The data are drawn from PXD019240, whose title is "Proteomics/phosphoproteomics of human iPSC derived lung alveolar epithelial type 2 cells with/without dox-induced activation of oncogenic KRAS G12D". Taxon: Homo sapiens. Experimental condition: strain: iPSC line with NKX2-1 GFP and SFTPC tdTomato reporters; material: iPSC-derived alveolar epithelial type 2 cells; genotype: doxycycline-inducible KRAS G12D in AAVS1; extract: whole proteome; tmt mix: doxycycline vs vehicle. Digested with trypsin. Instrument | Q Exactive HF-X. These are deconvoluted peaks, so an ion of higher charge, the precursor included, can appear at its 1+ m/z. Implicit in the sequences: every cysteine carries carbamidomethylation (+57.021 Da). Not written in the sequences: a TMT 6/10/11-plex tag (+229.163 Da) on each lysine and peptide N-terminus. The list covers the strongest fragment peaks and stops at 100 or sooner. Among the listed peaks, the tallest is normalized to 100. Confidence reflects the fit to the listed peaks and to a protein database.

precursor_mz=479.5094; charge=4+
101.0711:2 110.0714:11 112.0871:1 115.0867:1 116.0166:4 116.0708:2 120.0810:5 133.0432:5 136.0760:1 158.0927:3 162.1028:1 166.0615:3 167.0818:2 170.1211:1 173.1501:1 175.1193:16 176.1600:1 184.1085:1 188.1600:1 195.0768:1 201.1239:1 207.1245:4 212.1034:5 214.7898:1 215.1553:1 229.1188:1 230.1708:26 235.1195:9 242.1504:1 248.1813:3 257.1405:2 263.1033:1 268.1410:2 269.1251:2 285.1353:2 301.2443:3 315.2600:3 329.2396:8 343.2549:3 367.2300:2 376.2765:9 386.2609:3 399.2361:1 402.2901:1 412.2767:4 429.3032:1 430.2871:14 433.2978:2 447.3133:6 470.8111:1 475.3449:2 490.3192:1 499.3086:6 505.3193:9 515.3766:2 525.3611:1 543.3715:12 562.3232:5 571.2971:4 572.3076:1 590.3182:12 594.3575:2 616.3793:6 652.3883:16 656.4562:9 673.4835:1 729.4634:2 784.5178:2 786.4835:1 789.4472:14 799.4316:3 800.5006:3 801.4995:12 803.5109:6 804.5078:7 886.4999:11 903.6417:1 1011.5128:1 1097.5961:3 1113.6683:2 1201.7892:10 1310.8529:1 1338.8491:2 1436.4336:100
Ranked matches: {"VTCLDPNPHFEK": "99%"}
Mods: only the fixed ones; Monoisotopic mass: 1914.0075 Da; Cleavages seen: 9 of 11; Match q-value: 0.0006; Source protein: Thiol S-methyltransferase TMT1B (TMT1B, Q6UX53); Protein positions: 94-105
Assigned peaks: y1+ +K = 376.28 | y2+ +E = 505.32 | y3+ +F = 652.39 | y4+ +H = 789.45 | y5+ +P = 886.50 | y7+ +PN = 1097.60 | b1+ +V = 329.24 | b2+ +T = 430.29 | b3+ +C = 590.32 | b2-H2O+ = 412.28 | b3-H2O+ = 572.31 | b7-H2O+ = 1011.51 | a1+ = 301.24 | a2+ = 402.29 | a3+ = 562.32 | immonium H = 110.07 | immonium F = 120.08 | immonium C(cam) = 133.04 | whole tag = 230.17